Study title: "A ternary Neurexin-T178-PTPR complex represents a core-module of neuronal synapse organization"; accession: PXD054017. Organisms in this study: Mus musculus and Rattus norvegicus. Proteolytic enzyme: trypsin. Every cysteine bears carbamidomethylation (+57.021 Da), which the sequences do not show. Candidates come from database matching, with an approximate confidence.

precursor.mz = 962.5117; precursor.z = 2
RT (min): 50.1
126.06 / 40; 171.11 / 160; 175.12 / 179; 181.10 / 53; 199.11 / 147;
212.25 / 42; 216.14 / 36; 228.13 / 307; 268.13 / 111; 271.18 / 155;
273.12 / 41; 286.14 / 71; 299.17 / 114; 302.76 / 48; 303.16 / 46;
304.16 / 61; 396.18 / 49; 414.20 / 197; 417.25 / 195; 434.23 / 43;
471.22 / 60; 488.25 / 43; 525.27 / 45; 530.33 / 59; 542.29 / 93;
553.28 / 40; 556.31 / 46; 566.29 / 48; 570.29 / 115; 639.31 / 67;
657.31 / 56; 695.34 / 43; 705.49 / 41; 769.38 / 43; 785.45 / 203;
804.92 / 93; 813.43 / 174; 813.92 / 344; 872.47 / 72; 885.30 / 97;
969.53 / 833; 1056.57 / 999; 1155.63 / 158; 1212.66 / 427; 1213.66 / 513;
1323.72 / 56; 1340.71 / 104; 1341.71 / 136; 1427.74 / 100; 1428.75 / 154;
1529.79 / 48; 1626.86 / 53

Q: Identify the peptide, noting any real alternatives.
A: LGGAPTSQGVSPSPSAILER
How sure: 99%
Also possible: none close

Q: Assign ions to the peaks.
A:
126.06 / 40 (?); 171.11 / 160 (b2); 175.12 / 179 (y1); 181.10 / 53 (int PT-18); 199.11 / 147 (int PT);
212.25 / 42 (?); 216.14 / 36 (?); 228.13 / 307 (b3); 268.13 / 111 (int PTS-18); 271.18 / 155 (a4);
273.12 / 41 (int SQG); 286.14 / 71 (int PTS); 299.17 / 114 (b4); 302.76 / 48 (?); 303.16 / 46 (?);
304.16 / 61 (y2); 396.18 / 49 (?); 414.20 / 197 (int PTSQ); 417.25 / 195 (y3); 434.23 / 43 (?);
471.22 / 60 (?); 488.25 / 43 (?); 525.27 / 45 (?); 530.33 / 59 (y4); 542.29 / 93 (?);
553.28 / 40 (?); 556.31 / 46 (?); 566.29 / 48 (b7-18); 570.29 / 115 (int PTSQGV); 639.31 / 67 (?);
657.31 / 56 (?); 695.34 / 43 (b8-17); 705.49 / 41 (?); 769.38 / 43 (b9); 785.45 / 203 (y7);
804.92 / 93 (y16-17^2); 813.43 / 174 (y16^2); 813.92 / 344 (?); 872.47 / 72 (?); 885.30 / 97 (?);
969.53 / 833 (y9); 1056.57 / 999 (y10); 1155.63 / 158 (y11); 1212.66 / 427 (y12); 1213.66 / 513 (y12 M+1);
1323.72 / 56 (?); 1340.71 / 104 (y13); 1341.71 / 136 (y13 M+1); 1427.74 / 100 (y14); 1428.75 / 154 (y14 M+1);
1529.79 / 48 (?); 1626.86 / 53 (?)

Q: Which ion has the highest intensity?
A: m/z 1056.57: y10, the last 10 residues (SPSPSAILER), charge 1+.